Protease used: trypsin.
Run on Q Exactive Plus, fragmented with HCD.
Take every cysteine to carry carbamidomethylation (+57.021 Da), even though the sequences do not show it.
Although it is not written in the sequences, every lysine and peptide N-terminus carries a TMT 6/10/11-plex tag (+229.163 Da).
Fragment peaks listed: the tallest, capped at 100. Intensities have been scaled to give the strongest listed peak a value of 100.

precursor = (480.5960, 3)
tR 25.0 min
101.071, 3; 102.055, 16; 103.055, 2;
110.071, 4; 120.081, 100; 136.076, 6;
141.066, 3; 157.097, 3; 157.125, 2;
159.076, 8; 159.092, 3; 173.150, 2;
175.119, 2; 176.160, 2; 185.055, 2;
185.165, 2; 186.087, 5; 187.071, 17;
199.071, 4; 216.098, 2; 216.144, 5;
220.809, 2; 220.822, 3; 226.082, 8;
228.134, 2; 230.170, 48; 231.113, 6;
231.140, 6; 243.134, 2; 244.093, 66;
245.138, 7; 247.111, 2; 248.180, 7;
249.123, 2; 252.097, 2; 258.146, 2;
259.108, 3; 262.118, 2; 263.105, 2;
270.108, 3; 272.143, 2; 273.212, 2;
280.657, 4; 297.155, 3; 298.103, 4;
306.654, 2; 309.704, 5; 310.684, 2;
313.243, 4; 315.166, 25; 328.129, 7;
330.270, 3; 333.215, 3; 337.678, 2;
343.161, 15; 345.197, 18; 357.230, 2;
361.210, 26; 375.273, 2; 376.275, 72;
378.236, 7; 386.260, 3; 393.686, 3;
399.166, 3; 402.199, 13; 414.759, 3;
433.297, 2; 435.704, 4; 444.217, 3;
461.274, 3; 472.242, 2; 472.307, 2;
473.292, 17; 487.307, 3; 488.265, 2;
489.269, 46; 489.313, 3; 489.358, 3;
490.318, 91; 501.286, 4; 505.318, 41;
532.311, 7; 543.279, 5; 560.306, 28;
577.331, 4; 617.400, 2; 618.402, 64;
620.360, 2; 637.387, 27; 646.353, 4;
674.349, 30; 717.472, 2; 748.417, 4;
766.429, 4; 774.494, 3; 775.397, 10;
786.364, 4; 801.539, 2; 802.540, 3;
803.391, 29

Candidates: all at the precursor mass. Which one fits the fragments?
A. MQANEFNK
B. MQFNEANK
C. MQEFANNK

A, peptide MQANEFNK.

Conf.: very high
Interpreted peaks: {"101.071": "imm(Q)", "102.055": "imm(E)", "120.081": "imm(F)", "186.087": "AN internal", "216.098": "NE-CO internal", "226.082": "NE-H2O internal", "230.170": "tag ion", "244.093": "NE internal", "262.118": "FN internal", "310.684": "y3-NH3++", "333.215": "a1", "361.210": "b1", "376.275": "y1", "461.274": "a2", "472.242": "b2-NH3", "472.307": "y2-H2O", "473.292": "y2-NH3", "489.269": "b2", "490.318": "y2", "532.311": "a3", "543.279": "b3-NH3", "560.306": "b3", "620.360": "y3-NH3", "637.387": "y3", "646.353": "a4", "674.349": "b4", "748.417": "y4-H2O", "766.429": "y4", "775.397": "a5", "786.364": "b5-NH3", "803.391": "b5"}